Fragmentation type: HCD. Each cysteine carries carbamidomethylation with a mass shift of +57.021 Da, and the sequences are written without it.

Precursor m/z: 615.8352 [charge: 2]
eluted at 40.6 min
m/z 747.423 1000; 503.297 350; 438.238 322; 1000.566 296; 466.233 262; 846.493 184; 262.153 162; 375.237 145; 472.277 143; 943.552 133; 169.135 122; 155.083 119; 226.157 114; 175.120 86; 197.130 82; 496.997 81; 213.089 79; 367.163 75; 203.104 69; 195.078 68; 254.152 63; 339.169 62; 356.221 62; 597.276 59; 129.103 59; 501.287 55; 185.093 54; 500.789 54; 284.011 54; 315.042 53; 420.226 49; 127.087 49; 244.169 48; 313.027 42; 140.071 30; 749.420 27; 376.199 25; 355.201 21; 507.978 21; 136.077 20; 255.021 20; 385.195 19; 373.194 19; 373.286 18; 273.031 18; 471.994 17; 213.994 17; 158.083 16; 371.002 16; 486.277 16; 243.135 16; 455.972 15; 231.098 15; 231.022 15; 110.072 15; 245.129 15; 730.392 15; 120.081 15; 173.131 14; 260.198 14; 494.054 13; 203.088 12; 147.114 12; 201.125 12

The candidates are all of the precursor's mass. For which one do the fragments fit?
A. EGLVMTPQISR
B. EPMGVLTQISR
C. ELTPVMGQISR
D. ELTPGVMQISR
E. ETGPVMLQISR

ETGPVMLQISR, choice E.

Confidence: 99%
Assigned peaks: GP-CO internal at 127.087; GP internal at 155.083; PV-CO internal at 169.135; IS-CO internal at 173.131; y1+ at 175.120; PV internal at 197.130; IS internal at 201.125; a2+ at 203.104; b2-H2O+ at 213.089; b2+ at 231.098; y2-NH3+ at 245.129; GPV internal at 254.152; y2+ at 262.153; TGPV internal at 355.201; b4-H2O+ at 367.163; MLQ internal at 373.194; y3+ at 375.237; GPVM internal at 385.195; b5-H2O+ at 466.233; y8++ at 472.277; MLQI internal at 486.277; y9++ at 500.789; y9++ 13C at 501.287; y4+ at 503.297; b6-H2O+ at 597.276; y6-NH3+ at 730.392; y6+ at 747.423; y7+ at 846.493; y8+ at 943.552; y9+ at 1000.566